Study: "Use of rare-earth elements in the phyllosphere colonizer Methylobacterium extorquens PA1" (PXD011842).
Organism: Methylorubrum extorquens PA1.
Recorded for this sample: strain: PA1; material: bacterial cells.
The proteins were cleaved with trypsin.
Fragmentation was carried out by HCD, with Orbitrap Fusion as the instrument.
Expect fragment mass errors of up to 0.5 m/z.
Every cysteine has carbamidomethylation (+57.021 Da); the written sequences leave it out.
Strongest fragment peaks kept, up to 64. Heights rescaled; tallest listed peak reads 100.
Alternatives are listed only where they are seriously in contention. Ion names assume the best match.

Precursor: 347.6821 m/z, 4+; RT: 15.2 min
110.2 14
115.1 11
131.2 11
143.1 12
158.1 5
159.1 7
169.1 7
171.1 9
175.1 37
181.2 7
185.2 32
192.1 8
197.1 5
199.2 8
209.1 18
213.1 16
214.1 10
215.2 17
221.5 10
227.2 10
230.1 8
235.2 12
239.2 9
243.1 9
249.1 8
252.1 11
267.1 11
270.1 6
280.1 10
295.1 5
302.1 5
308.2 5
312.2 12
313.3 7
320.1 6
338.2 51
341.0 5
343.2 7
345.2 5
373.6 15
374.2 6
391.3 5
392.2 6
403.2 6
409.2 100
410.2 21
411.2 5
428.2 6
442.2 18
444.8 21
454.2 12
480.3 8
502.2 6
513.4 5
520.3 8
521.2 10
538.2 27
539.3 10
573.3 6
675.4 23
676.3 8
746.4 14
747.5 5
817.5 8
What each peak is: 175.1: y(1), 312.2: y(2), 409.2: y(3), 538.2: y(4), 675.4: y(5), 338.2: y(5)(2+), 746.4: y(6), 373.6: y(6)(2+), 817.5: y(7), 444.8: y(8)(2+), 480.3: y(9)(2+), 213.1: b(2), 158.1: y(1)-NH3, 295.1: y(2)-NH3, 391.3: y(3)-H2O, 392.2: y(3)-NH3, 520.3: y(4)-H2O, 185.2: a(2), 110.2: immonium H, 410.2: y(3) M+1, 539.3: y(4) M+1, 676.3: y(5) M+1, 747.5: y(6) M+1
Leading candidate: VLESAAAAHEPHR
Confidence: firm
Modifications: none; Elemental formula: C59H94N20O19; Monoisotopic mass: 1386.7004 Da; Explained intensity: 56%; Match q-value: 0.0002; Organism: Methylorubrum extorquens; Precursor neutral mass: 1386.699 Da; Residues the ladder does not order: V1-L2, E3-S4